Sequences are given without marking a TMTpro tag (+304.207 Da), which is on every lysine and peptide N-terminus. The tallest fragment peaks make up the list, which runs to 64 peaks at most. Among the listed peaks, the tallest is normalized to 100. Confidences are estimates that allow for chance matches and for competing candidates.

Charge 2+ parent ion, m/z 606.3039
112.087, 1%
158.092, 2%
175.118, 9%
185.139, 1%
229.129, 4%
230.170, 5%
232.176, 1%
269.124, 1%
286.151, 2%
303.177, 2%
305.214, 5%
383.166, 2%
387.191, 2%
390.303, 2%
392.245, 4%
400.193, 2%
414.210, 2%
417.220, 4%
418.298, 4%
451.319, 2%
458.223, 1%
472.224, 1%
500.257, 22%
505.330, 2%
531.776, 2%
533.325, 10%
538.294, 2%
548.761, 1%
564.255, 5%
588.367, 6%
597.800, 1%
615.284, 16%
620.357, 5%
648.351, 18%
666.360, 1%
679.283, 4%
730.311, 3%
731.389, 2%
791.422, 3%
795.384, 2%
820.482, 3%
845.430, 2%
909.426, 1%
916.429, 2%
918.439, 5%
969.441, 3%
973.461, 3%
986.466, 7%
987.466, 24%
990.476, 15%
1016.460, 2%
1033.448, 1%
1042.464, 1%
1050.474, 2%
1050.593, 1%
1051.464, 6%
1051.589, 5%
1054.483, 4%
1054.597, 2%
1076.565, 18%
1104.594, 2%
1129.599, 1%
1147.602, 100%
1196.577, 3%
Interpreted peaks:
| m/z | ion |
|---|---|
| 175.12 | y1 |
| 303.18 | y2 |
| 417.22 | y3 |
| 564.26 | y4 |
| 679.28 | y5 |
| 418.30 | b1 |
| 533.33 | b2 |
| 648.35 | b3 |
| 795.38 | b4 |
| 909.43 | b5 |
| 158.09 | y1-NH3 |
| 286.15 | y2-NH3 |
| 400.19 | y3-NH3 |
| 500.26 | y4-CH4SO |
| 615.28 | y5-CH4SO |
| 730.31 | y6-CH4SO |
| 731.39 | b4-CH4SO |
| 845.43 | b5-CH4SO |
| 390.30 | a1 |
| 505.33 | a2 |
| 620.36 | a3 |
| 112.09 | imm R-NH3 |
| 305.21 | whole tag |
First choice: LDDM(ox)NQR
Est. probability: 99%
Modifications: oxidation on M4
Calculated mass: 1210.5937 Da
Precursor mass error: -0.4 ppm
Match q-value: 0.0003

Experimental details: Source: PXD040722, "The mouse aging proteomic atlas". Source organism: Mus musculus. Recorded for this sample: strain: C57BL/6J; genotype: wild type; mixed in run: ages 6, 15, 24 and 30 months. Digestion of the proteins employed trypsin. Spectra from Orbitrap Fusion Lumos.